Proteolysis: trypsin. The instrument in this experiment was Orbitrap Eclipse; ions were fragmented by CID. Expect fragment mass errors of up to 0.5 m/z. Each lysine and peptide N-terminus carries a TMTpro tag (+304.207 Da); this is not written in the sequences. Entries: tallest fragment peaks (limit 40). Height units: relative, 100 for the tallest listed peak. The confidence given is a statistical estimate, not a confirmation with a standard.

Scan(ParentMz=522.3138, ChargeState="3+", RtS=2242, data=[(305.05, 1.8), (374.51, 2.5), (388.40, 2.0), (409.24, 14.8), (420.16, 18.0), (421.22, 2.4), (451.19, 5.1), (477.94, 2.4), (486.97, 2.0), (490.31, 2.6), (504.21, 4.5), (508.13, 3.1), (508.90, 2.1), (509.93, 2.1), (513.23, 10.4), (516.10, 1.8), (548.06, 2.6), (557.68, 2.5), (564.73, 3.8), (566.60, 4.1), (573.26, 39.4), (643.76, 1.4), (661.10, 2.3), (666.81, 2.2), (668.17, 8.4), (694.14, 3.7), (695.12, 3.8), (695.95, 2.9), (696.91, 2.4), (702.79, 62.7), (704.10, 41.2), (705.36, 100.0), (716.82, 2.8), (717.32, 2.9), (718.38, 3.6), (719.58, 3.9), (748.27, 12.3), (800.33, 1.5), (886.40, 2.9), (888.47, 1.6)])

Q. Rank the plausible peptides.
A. {"DQIRPEAK": "98%"}

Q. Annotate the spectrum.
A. y1 at 451.19 | y4 at 748.27 | y4++ at 374.51 | y7++ at 573.26 | b1 at 420.16 | b2 at 548.06 | b4++ at 409.24 | b7++ at 557.68 | y2-H2O at 504.21 | b6-H2O++ at 513.23 | b1 isotope at 421.22

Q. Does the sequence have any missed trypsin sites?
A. Missed sites: 0.

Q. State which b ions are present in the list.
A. b1, b2, b4 and b7.